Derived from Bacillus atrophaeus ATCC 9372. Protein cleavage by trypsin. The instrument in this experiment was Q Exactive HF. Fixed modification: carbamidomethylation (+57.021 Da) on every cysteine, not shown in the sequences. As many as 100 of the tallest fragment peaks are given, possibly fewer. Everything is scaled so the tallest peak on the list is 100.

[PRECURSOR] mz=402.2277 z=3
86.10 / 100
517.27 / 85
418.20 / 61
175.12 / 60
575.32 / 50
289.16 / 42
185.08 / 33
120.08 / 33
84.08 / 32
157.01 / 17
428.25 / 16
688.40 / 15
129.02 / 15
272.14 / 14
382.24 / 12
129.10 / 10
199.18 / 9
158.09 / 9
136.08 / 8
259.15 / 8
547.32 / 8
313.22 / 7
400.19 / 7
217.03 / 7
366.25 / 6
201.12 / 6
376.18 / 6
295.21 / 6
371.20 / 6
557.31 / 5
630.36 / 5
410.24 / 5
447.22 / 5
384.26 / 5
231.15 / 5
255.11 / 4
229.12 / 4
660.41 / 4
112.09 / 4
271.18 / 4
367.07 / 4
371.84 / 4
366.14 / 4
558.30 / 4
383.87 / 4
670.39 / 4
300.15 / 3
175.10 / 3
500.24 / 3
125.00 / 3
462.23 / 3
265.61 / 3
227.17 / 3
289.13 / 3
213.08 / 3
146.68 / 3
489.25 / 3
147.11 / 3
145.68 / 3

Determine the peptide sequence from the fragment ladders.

For the precursor at m/z 402.2277 in charge state 3+, the neutral mass is 1203.661 Da.

y ladder, read from the C-terminal end, beginning with water plus a proton (19.018):
y1 175.12: +156.10 = R
y2 289.16: +114.04 = N
y3 418.20: +129.04 = E
y4 517.27: +99.07 = V
y5 630.36: +113.09 = L/I
Gap between the last y ion and the whole peptide (MH+): 574.31 = unidentified residues

b series read N-terminus first; origin at a proton (1.007):
b 313.22: +312.21 = perhaps R + R
b 428.25: +115.03 = D
b 575.32: +147.07 = F
b 688.40: +113.08 = L/I

That gives [312.21 Da]DFLVENR; these steps do not settle the rest. Mass does not tell L from I, so L stands for either.

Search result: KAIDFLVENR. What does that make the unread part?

The gap of 312.21 is KAI, calculated 312.216.
The whole peptide comes to 1203.661 Da, against 1203.661 measured.

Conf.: 99%
Labelled peaks:
K-NH3 immonium: 84.08
L/I immonium: 86.10
R-NH3 immonium: 112.09
F immonium: 120.08
y1-NH3+: 158.09
y1+: 175.12
ID-CO internal: 201.12
ID internal: 229.12
y2-NH3+: 272.14
y2+: 289.16
b3-H2O+: 295.21
AID internal: 300.15
b3+: 313.22
IDF internal: 376.18
y3-H2O+: 400.19
b4-H2O+: 410.24
y3+: 418.20
b4+: 428.25
AIDF internal: 447.22
y4+: 517.27
a5+: 547.32
b5-H2O+: 557.31
b5+: 575.32
y5+: 630.36
a6+: 660.41
b6-H2O+: 670.39
b6+: 688.40